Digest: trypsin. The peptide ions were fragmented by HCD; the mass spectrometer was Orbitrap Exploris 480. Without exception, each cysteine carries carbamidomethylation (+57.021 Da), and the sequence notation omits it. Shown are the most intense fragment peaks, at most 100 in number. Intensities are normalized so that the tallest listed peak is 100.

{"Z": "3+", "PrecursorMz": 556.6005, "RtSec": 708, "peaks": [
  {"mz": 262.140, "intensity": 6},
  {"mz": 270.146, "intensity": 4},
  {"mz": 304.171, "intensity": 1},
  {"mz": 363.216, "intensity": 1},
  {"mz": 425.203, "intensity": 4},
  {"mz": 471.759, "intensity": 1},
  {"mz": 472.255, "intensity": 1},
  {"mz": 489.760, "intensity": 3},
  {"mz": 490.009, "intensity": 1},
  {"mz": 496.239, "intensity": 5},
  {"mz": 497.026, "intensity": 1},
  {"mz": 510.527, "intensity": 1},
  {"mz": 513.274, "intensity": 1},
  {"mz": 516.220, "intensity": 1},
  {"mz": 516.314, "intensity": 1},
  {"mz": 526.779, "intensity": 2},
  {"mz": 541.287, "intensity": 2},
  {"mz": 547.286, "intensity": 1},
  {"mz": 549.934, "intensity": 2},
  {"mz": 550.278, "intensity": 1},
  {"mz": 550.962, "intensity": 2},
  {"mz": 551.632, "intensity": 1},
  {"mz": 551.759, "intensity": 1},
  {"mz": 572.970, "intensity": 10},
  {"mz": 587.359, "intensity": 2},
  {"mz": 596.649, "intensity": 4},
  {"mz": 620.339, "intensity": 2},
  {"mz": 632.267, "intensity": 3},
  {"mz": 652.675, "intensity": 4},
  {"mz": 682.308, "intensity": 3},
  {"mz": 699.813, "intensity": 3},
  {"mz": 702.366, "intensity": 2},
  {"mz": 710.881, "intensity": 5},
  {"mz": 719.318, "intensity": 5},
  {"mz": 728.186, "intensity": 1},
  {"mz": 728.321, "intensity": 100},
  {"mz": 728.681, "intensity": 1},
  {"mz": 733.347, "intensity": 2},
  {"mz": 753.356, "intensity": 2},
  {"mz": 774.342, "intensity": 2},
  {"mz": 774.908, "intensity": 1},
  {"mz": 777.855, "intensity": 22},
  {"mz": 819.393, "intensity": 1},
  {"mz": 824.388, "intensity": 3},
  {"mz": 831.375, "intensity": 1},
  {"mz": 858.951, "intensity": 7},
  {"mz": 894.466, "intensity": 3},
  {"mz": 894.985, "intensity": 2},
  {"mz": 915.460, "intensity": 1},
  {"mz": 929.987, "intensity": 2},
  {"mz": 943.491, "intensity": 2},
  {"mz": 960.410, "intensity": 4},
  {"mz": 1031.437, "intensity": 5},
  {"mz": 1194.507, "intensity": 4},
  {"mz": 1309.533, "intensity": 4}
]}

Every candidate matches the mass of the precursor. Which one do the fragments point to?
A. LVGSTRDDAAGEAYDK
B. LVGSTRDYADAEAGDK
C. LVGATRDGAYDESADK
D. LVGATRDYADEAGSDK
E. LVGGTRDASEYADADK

A = LVGSTRDDAAGEAYDK.

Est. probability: 99%
Ion assignments:
mz,ion
262.140,y2+
425.203,y3+
496.239,y4+
682.308,y6+
699.813,y13++
719.318,y14-H2O++
728.321,y14++
753.356,y7+
777.855,y15++
824.388,y8+
915.460,b9+